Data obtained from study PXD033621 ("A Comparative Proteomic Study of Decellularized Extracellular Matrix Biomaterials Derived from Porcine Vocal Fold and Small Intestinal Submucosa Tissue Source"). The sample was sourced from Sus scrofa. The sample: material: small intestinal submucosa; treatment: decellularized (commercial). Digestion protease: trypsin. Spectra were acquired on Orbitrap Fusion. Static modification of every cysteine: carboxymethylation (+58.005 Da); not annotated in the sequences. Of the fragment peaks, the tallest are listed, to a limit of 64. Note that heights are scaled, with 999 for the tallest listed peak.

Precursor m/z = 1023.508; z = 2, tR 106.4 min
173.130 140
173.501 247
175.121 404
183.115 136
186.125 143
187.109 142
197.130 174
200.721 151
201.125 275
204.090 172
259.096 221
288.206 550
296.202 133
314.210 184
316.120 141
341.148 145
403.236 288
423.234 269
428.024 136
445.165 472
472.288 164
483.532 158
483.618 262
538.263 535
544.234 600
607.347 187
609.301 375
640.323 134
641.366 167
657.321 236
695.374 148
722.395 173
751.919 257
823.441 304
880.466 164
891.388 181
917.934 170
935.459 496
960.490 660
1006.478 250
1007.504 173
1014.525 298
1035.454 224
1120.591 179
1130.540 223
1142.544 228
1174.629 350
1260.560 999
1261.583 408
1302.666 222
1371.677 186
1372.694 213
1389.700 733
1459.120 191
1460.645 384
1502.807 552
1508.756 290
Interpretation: DAEEVISQTIHTIADM(diox)IK [probable]
Modifications: dioxidation on M16 | Elemental formula: C86H144N22O33S | Calculated monoisotopic mass: 2044.9987 Da | Explained intensity: 41% | Bonds covered: 11 of 17 | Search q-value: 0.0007 | Precursor neutral mass: 2045.001 Da
Explained peaks: y3 +M(diox)IK = 423.234, y4 +D = 538.263, y5 +A = 609.301, y6 +I = 722.395, y7 +T = 823.441, y8 +H = 960.490, y10 +TI = 1174.629, y12 +SQ = 1389.700, y12++ = 695.374, y13 +I = 1502.807, y13++ = 751.919, b3 +DAE = 316.120, b4 +E = 445.165, b5 +V = 544.234, b6 +I = 657.321, b14 = 1508.756, y12-NH3 = 1372.694, precursor-H2O++ = 1014.525